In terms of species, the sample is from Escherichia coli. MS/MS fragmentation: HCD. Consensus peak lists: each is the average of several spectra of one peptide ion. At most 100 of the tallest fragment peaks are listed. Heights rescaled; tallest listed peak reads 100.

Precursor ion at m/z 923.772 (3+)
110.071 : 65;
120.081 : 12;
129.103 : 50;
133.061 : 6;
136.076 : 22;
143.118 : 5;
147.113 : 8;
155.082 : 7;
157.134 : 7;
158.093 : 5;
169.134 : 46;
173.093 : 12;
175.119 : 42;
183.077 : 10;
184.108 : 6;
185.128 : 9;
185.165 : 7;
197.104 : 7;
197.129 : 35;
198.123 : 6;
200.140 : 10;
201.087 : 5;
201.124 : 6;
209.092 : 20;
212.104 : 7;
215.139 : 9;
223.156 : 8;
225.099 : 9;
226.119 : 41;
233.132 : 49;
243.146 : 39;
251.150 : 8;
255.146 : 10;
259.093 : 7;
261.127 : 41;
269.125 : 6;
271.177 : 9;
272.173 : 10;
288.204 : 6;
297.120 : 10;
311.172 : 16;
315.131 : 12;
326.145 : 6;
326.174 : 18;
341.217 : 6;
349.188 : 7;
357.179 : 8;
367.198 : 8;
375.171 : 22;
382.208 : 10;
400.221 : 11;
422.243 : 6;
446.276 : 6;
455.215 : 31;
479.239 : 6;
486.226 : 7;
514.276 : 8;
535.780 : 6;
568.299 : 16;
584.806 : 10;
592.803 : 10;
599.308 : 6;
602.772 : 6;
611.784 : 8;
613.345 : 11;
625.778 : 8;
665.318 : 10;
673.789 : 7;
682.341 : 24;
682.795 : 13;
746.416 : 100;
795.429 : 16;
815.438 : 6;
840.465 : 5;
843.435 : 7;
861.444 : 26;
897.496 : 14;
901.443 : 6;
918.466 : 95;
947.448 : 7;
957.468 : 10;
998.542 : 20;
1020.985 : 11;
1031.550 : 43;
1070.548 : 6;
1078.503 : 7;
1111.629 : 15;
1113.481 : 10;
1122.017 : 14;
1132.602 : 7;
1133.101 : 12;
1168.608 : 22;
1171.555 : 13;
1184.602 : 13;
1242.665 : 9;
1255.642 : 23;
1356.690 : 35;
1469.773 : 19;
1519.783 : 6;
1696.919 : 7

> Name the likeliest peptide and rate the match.
EAGGIVSDFTGGHNYMLTGNIVAGNPR + a sodium ion in place of a proton (+21.982 Da) (site open)
Confidence in the match: almost certain, 99%

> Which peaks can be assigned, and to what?
110.071 immonium H, 120.081 immonium F, 136.076 immonium Y, 158.093 y(1)-NH3, 173.093 a(2), 175.119 y(1), 183.077 b(2)-H2O, 201.087 b(2), 255.146 y(2)-NH3, 269.125 int. GNP, 272.173 y(2), 297.120 b(4)-H2O, 315.131 b(4), 341.217 int. IVAG, 514.276 y(5), 613.345 y(6), 625.778 b(13)^2, 673.789 b(14)-H2O^2, 682.795 b(14)^2, 840.465 y(8), 897.496 y(9), 998.542 y(10), 1078.503 y(20)^2, 1111.629 y(11), 1113.481 b(12), 1122.017 y(21)^2, 1171.555 y(22)^2, 1242.665 y(12), 1519.783 y(14)